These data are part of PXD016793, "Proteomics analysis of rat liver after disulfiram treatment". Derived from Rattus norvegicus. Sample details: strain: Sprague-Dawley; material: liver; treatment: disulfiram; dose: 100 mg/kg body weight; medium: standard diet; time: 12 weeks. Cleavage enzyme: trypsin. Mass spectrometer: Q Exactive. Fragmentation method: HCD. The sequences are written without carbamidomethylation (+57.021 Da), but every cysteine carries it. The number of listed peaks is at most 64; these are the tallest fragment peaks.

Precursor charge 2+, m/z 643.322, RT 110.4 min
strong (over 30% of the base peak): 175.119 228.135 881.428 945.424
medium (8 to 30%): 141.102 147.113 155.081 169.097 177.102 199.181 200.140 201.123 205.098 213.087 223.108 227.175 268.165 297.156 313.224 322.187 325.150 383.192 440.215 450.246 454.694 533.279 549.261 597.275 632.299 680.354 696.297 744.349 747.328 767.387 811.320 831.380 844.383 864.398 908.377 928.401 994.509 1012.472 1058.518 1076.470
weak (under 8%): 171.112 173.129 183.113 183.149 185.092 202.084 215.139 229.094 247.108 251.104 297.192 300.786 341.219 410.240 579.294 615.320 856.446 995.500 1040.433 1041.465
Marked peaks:
- y1 +R, 175.119
- y2 +F, 322.187
- y3 +Q, 450.246
- y4 +M[+15.9949], 597.275
- y5 +F, 744.349
- y6 +S, 831.380
- y7 +N, 945.424
- y8 +L, 1058.518
- b3 +GGL, 228.135
- b4 +L, 341.219
- y4-CH4SO, 533.279
- y5-CH4SO, 680.354
- y6-CH4SO, 767.387
- y7-CH4SO, 881.428
- y7-NH3, 928.401
- y8-CH4SO, 994.509
- a3, 200.140
- a4, 313.224
Candidate: GGLLNSFM[+15.9949]QFR
Confidence: 0.99
Elemental formula: C57H88N16O16S; Theoretical neutral mass: 1284.6285 Da; Bonds covered: 8 of 10; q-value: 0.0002